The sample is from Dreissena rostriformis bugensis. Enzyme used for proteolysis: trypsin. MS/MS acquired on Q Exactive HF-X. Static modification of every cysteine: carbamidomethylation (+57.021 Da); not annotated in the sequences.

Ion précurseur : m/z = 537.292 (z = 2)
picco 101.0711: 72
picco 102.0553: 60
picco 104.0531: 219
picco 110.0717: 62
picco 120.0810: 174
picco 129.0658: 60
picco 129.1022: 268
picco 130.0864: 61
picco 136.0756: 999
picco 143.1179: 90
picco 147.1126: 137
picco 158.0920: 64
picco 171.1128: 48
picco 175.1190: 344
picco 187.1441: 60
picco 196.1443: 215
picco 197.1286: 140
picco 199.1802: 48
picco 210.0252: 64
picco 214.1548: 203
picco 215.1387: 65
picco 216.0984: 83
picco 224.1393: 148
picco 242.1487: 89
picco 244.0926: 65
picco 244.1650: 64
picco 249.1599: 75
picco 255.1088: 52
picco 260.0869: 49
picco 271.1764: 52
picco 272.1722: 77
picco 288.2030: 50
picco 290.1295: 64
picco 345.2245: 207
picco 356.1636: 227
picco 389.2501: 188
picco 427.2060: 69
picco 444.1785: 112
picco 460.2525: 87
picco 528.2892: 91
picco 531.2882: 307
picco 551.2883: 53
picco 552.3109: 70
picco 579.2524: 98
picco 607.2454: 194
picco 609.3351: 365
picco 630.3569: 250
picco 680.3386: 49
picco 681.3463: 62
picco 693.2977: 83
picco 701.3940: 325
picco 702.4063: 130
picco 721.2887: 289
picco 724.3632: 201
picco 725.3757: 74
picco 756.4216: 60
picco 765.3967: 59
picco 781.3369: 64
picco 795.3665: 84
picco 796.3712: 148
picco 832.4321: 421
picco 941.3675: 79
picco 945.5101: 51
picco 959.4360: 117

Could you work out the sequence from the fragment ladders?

The precursor sits at m/z 537.292 with charge 2+, so the neutral mass is 1072.569 Da.

The y ions, taken from the C-terminus, build up from water plus a proton (19.018):
y1 175.1190: +156.1012 = R
y3 345.2245: +170.1055 = a gap consistent with A + V, or G + L/I
y4 460.2525: +115.0280 = D
y5 531.2882: +71.0357 = A
y6 630.3569: +99.0687 = V
y7 701.3940: +71.0371 = A
y8 832.4321: +131.0381 = M
y9 945.5101: +113.0780 = L/I
End of the y ladder to MH+: 128.07 = Q

These steps get as far as QLMAVAD<170.1055>R, leaving the gaps open. L is written for L/I.

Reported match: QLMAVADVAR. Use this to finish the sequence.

170.1055 = VA (calculated 170.106)
Calculated mass 1072.570 Da; observed 1072.569 Da.

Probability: 99%
Marked peaks: 101.0711 = a1; 104.0531 = Imm-M; 158.0920 = y1-NH3; 175.1190 = y1; 214.1548 = a2; 224.1393 = b2-H2O; 242.1487 = b2; 345.2245 = y3; 356.1636 = b3-NH3; 460.2525 = y4; 528.2892 = p-H2O^2+; 531.2882 = y5; 630.3569 = y6; 701.3940 = y7; 832.4321 = y8; 945.5101 = y9
Further peaks fit a co-eluting peptide: DRDGYNYDGYTLR, charge 3, m/z 536.57; its peaks: 288.2030 = y2; 389.2501 = y3; 552.3109 = y4; 607.2454 = b5; 609.3351 = y5; 721.2887 = b6; 724.3632 = y6